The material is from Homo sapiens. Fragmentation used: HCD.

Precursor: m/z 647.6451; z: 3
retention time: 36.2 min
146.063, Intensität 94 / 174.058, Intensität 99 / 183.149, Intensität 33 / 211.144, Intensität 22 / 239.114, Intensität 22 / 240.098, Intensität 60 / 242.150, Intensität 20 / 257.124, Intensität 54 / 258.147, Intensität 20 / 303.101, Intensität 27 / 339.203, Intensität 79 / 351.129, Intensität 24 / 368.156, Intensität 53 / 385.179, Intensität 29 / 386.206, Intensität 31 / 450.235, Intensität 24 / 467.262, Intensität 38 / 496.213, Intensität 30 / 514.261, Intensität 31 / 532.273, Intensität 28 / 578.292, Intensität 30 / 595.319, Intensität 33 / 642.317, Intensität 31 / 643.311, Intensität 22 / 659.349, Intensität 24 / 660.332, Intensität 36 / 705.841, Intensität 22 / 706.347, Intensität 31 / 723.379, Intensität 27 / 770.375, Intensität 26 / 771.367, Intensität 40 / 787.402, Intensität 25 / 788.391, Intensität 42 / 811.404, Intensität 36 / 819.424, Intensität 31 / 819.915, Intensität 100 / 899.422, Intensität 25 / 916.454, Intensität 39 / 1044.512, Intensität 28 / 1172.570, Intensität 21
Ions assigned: 532.273: y4 | 660.332: y5 +Q | 788.391: y6 +Q | 916.454: y7 +Q | 1044.512: y8 +Q | 1172.570: y9 +Q | 257.124: b2 +QQ | 385.179: b3 +Q | 258.147: y2-NH3 | 386.206: y3-NH3 | 514.261: y4-H2O | 643.311: y5-NH3 | 771.367: y6-NH3 | 899.422: y7-NH3 | 239.114: b2-H2O | 240.098: b2-NH3 | 368.156: b3-NH3 | 496.213: b4-NH3
Likeliest peptide: QQQQQQQQQQQQ[Deamidated]QQK (low, 55%); or QQQQQQQQQQQQQQ[Deamidated]K (very low, 25%); or QQQQQQQQQQQQQ[Deamidated]QK (very low, 20%)
These differ only in where the modification sits.
From protein: Protein FAM171B (FAM171B, Q6P995) | Organism: Homo sapiens | Precursor neutral mass: 1939.913 Da